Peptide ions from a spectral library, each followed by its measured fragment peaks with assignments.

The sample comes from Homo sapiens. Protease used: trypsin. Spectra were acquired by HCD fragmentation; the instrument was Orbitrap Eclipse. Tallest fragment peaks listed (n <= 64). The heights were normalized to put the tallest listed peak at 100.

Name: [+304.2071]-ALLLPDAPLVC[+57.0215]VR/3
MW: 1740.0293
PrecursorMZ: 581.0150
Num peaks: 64
110.071 3
120.080 6
136.075 8
175.118 10 y1
181.611 25
183.148 9 internal-LP-CO
185.091 10 internal-PD-CO
211.143 8 internal-LP
213.086 43 internal-PD
230.169 10
232.110 3 internal-VC[+57.0215]-CO
233.179 7
238.118 3
260.105 4 internal-VC[+57.0215]
284.123 24 internal-PDA
305.213 13 intact tag
348.255 6 a1
372.214 13 y6++
376.250 26 b1
390.302 6
392.246 4
404.281 5
417.190 4 y3-NH3
418.297 19
434.216 7 y3
434.255 5
436.254 3
437.257 4
451.318 10
452.281 4
453.284 6
461.339 6 a2
468.277 4
470.242 3 internal-PLVC[+57.0215]
489.334 77 b2
503.292 4
513.771 3 y9++
517.365 11
533.285 20 y4
538.304 10
553.367 3
563.353 42
574.423 9 a3
602.382 6
602.417 100 b3
603.384 7
604.360 8
634.332 5
646.368 17 y5
664.363 4
687.507 5 a4
701.450 4
702.452 4
715.501 34 b4
717.444 7
726.393 4 y6-NH3
743.421 66 y6
814.457 42 y7
861.459 4
927.579 5 b6
929.483 19 y8
949.518 4
1026.536 34 y9
1048.499 3
Certainty: 99%

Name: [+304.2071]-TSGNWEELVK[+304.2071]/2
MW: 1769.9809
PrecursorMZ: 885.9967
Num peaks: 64
159.091 5 immonium W
179.169 6
181.612 46
230.169 34
232.176 9
233.179 16
305.213 33 intact tag
362.234 5
378.266 9 a1
388.286 9
406.261 38 b1
451.318 100 y1
477.297 10
493.292 9 b2
550.314 8 b3
550.386 22 y2
564.402 23
592.324 23
636.362 7 a4
663.469 17 y3
664.356 24 b4
677.483 7
678.488 9
707.350 70
764.517 14
765.520 17
792.511 13 y4
822.439 14 a5
850.434 17 b5
877.006 7
878.604 5
891.433 6
901.549 6
903.555 5
906.566 7
921.554 6 y5
979.476 18 b6
1005.521 9
1007.525 6
1061.683 10
1062.686 35
1063.690 42
1075.544 8
1080.526 6 a7
1092.552 7
1093.556 8
1107.632 5 y6
1108.518 38 b7
1178.719 5
1179.722 7
1187.620 6
1188.627 10
1193.609 5 a8
1205.635 5
1206.637 8
1207.642 11
1221.602 33 b8
1319.720 10
1320.676 19 b9
1365.742 6
1609.868 19
1612.887 6
1613.884 13
1615.894 21
Certainty: 99%

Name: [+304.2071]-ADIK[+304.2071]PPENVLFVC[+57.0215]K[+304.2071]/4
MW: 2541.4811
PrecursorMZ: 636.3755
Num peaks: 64
120.080 11 immonium F
181.610 12
194.647 1
219.148 4 internal-FV-CO
230.169 2
233.164 2
233.179 3
247.143 1 internal-FV
305.213 6 intact tag
306.178 7 y2++
324.154 3 internal-PPE
341.144 3 internal-PEN
355.712 3 y3++
376.250 2 b1
388.286 3
410.201 3
438.196 15 internal-PPEN
450.315 2
451.318 17 y1
491.276 5 b2
496.839 1
504.837 5
509.269 5
509.828 1 b4-H2O++
518.333 12
518.834 100 b4++
524.643 1
524.977 7
537.264 9 internal-PPENV
566.860 1
567.360 5 b5++
604.361 3 b3
610.345 3
611.348 33 y2
622.353 1
650.348 3 internal-PPENVL
679.904 1
680.407 9 b7++
693.420 1
709.411 1
710.415 14 y3
714.411 1
723.429 3
736.927 5
737.428 42 b8++
772.461 1
772.965 8
786.461 5
786.962 29 b9++
829.507 2
843.004 3
843.504 16 b10++
857.483 13 y4
873.965 2
875.468 1
875.525 3
876.523 3
880.536 1
917.037 3 b11++
970.568 2 y5
1036.660 4 b4
1313.714 1
1411.779 1
1412.790 1
Certainty: 99%